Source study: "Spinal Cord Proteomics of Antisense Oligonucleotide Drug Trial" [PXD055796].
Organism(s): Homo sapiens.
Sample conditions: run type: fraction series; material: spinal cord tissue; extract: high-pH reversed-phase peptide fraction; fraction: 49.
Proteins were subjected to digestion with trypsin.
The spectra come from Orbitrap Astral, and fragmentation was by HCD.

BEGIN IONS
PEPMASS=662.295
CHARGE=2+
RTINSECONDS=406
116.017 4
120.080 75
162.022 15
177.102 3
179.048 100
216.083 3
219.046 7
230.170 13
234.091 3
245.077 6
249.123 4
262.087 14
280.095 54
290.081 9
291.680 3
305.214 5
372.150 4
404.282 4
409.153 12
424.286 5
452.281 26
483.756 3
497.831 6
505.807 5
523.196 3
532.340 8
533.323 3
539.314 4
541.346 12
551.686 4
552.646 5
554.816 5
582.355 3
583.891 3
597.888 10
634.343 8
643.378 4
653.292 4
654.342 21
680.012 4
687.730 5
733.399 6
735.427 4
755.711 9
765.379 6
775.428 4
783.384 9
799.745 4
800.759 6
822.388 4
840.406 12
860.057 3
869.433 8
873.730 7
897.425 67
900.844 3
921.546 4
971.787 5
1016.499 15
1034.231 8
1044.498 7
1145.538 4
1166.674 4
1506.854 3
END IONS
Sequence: (+304.21)-FSDEGGFTC(+57.02)
P(correct): 99%
Other possibilities: none close
Modified residues: a TMTpro tag on the N-terminus and carbamidomethylation on C9
Matched intensity: 67%
Bond coverage: 8 of 8
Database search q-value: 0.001
Organism: Homo sapiens
Measured neutral mass: 1322.575 Da
Cleavage: one end was not made by the enzyme
Fragment annotation:
| m/z | ion |
|---|---|
| 120.080 | imm(F) |
| 179.048 | y1 |
| 245.077 | int DE |
| 249.123 | int FT |
| 262.087 | y2-H2O |
| 280.095 | y2 |
| 305.214 | tag ion |
| 409.153 | y3-H2O |
| 424.286 | a1 |
| 452.281 | b1 |
| 523.196 | y5-H2O |
| 539.314 | b2 |
| 653.292 | parent-H2O^2 |
| 654.342 | b3 |
| 765.379 | b4-H2O |
| 783.384 | b4 |
| 822.388 | b5-H2O |
| 840.406 | b5 |
| 869.433 | a6 |
| 897.425 | b6 |
| 1016.499 | a7 |
| 1044.498 | b7 |
| 1145.538 | b8 |